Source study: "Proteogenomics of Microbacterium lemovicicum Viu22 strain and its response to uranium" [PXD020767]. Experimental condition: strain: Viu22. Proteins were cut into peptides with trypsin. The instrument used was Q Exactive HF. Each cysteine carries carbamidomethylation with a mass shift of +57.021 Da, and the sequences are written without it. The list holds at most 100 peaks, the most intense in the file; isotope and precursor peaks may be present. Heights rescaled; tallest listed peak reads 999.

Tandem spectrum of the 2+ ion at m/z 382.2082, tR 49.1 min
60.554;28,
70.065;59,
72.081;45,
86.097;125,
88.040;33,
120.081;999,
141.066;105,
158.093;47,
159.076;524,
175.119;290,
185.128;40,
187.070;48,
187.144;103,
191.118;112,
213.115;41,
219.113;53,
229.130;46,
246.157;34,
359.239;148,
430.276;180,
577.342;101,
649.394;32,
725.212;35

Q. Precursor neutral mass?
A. It comes to 762.402 Da, via (m/z − 1.00728) × 2.

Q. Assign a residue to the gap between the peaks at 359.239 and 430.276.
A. The peaks are 71.037 apart, matching alanine (A) with residue mass 71.037.

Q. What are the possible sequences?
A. DAFALAR, 99%

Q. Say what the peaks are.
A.
120.081	immonium F
159.076	a2
175.119	y1
430.276	y4
359.239	y3
86.097	immonium L/I
191.118	int AF-CO
577.342	y5
219.113	int AF
187.070	b2
158.093	y1-NH3
229.130	y2-NH3
185.128	int AL
246.157	y2
88.040	a1

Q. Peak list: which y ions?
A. y1, y2, y3, y4 and y5.

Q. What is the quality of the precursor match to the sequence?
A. The calculated m/z comes out at 382.2085, for an error of -0.8 ppm.